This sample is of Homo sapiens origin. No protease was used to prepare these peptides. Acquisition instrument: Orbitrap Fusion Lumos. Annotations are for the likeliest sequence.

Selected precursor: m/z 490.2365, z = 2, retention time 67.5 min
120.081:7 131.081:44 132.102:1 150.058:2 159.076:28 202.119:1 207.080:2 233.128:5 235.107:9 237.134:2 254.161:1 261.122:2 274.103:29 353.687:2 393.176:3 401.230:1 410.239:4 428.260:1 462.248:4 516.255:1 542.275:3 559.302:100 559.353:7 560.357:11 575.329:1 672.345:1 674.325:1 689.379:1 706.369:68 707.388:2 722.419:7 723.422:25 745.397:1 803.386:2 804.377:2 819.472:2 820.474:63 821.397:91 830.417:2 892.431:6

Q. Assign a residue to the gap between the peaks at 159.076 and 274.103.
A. The interval measures 115.027 and matches aspartate (D), residue mass 115.027.

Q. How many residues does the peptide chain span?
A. 9 amino acid residues.

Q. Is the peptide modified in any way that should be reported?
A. No, nothing to report.

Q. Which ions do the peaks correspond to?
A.
120.081: imm. F
131.081: a2
150.058: y1
159.076: b2
207.080: y2
254.161: int(PR)
274.103: b3
353.687: y6(2+)
401.230: int(FPR)
462.248: y4
516.255: int(DFPR)
542.275: y5-17
559.302: y5
674.325: b6
706.369: y6
803.386: y7-18
804.377: y7-17
821.397: y7
830.417: b8
892.431: y8

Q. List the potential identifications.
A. SADFPRVGM - 0.99

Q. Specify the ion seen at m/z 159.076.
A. The identity of the m/z 159.076 peak is b2: the first 2 residues (SA), charge 1+.

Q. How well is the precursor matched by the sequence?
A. Using the theoretical m/z of 490.2369, one obtains an error of -0.9 ppm.